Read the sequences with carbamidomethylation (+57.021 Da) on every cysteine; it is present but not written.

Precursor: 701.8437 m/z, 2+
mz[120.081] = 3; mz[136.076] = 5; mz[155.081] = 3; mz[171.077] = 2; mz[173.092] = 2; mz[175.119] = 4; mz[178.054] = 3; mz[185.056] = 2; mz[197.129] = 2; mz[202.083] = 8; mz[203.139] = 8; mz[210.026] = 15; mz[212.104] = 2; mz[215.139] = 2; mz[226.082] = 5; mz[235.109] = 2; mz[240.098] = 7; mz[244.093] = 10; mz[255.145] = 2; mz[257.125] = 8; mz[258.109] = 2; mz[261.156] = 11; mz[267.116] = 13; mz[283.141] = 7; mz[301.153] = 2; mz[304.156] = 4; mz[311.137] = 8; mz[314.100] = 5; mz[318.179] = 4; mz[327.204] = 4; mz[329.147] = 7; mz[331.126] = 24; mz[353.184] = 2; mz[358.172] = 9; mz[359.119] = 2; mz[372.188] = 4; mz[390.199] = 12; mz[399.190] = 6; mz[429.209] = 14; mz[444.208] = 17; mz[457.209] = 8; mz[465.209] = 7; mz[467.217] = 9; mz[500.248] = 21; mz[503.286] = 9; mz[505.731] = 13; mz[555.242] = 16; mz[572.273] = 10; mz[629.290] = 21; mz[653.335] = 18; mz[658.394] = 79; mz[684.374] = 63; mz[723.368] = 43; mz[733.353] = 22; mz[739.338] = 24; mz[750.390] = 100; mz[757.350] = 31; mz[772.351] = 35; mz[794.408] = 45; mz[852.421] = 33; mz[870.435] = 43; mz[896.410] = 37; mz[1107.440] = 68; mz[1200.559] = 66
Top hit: ATQQAEQLSNELA (firm, 99%)
Molecular formula: C57H95N17O24 | Monoisotopic mass: 1401.6736 Da | Precursor mass error: -0.5 ppm | Share of listed intensity explained: 32% | Protein match: Myosin-11 (MYH11, P35749) | Location: 1762-1774 | Species: Homo sapiens | Order not fixed by the main ion series: A1-T2, S9-E11, L12-A13
What each peak is: {"b11": 1200.559, "b8": 870.435, "b8-H2O": 852.421, "b7": 757.350, "b7-H2O": 739.338, "internal SNE": 331.126, "b6": 629.290, "b5": 500.248, "internal LSNE": 444.208, "b4": 429.209, "internal TQQ": 358.172, "internal QQAE": 457.209, "internal QAE-H2O": 311.137, "y2": 203.139, "b3-H2O": 283.141, "internal QAE": 329.147, "b2-H2O": 155.081, "b2": 173.092, "b3": 301.153}

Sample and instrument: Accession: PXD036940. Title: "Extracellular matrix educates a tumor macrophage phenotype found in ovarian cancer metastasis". The sample material stems from Homo sapiens. The sample: clinical group: ovarian cancer metastasis; extract: ECM enrichment, urea solubilization, trypsin digest. The digest was prepared with trypsin. Source instrument: Q Exactive.